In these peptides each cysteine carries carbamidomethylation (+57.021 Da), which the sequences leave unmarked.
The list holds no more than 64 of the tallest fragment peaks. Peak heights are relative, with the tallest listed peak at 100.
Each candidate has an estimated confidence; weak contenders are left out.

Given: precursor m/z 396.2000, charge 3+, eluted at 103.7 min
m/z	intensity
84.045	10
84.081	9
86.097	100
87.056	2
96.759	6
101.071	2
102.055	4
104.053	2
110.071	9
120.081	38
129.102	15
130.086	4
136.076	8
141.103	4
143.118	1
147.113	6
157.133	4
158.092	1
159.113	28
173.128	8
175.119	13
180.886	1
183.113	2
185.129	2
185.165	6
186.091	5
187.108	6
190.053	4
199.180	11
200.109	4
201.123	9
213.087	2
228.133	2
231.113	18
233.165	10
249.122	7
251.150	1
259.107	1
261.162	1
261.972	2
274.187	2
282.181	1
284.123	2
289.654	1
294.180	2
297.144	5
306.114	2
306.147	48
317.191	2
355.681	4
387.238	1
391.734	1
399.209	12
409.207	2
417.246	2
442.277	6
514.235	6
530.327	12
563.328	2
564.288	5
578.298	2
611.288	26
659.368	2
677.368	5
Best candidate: EFLSVPDHSR (prob. 0.99)
Mass error: +0.3 ppm
Explained intensity: 66%
From protein: Enoyl-CoA delta isomerase 1, mitochondrial (TRIADDRAFT_31655, B3S9B8)
Observed mass: 1185.578 Da
Ions assigned: {"imm E-H2O": 84.045, "imm L/I": 86.097, "a1": 102.055, "imm H": 110.071, "imm F": 120.081, "y1-NH3": 158.092, "internal SV-CO": 159.113, "internal LS-CO": 173.128, "y1": 175.119, "internal LS-H2O": 183.113, "internal SV": 187.108, "y3²⁺": 200.109, "internal LS": 201.123, "internal PD": 213.087, "a2": 249.122, "b2-H2O": 259.107, "y5-H2O²⁺": 297.144, "y5²⁺": 306.147, "y6²⁺": 355.681, "y3": 399.209, "y4": 514.235, "y5": 611.288}

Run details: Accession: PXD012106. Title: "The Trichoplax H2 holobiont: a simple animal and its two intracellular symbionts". The sample was sourced from Trichoplax sp. H2. Proteins were subjected to digestion with trypsin. Spectra were recorded on Q Exactive using HCD fragmentation.